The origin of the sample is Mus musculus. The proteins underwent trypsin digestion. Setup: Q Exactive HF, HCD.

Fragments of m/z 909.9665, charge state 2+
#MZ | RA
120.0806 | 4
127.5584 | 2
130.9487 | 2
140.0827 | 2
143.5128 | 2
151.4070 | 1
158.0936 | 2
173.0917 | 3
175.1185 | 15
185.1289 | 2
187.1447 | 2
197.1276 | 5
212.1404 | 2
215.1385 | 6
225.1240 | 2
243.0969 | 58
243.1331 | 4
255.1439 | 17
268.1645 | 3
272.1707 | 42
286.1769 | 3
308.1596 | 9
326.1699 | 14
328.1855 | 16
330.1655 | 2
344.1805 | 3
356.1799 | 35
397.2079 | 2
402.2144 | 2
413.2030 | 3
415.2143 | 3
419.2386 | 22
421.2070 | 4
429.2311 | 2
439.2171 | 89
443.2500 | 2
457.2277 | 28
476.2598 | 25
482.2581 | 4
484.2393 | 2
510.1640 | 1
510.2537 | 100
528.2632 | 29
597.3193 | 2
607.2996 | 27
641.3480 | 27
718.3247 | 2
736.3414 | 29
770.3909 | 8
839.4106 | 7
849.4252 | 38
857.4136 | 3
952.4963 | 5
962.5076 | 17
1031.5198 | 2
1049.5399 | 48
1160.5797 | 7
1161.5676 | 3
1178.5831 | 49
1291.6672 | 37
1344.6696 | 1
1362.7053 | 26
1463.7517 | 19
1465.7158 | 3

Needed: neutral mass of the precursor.
1817.918 Da = 2 × (m/z − 1.00728).

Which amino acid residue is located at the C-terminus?
Arginine [R].

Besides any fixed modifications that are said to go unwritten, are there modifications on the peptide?
Yes, the peptide is modified: acetylation on the N-terminus.

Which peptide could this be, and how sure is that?
(ac)-AELTALESLIEMGFPR 0.99

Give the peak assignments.
120.0806 = imm F, 158.0936 = y1-17, 173.0917 = int. TA, 175.1185 = y1, 185.1289 = int. AL, 187.1447 = int. LT-28, 197.1276 = int. LT-18, 215.1385 = int. LT, 225.1240 = int. EL-18, 243.0969 = b2, 243.1331 = int. EL, 255.1439 = y2-17, 268.1645 = int. LTA-18, 272.1707 = y2, 286.1769 = int. LTA, 326.1699 = int. ELT-18, 328.1855 = a3, 330.1655 = int. LES, 344.1805 = int. ELT, 356.1799 = b3, 402.2144 = y3-17, 415.2143 = int. ELTA, 419.2386 = y3, 429.2311 = a4, 439.2171 = b4-18, 443.2500 = int. LESL, 457.2277 = b4, 476.2598 = y4, 510.2537 = b5-18, 528.2632 = b5, 607.2996 = y5, 641.3480 = b6, 718.3247 = y6-18, 736.3414 = y6, 770.3909 = b7, 839.4106 = b8-18, 849.4252 = y7, 857.4136 = b8, 952.4963 = b9-18, 962.5076 = y8, 1049.5399 = y9, 1160.5797 = y10-18, 1178.5831 = y10, 1291.6672 = y11, 1362.7053 = y12, 1463.7517 = y13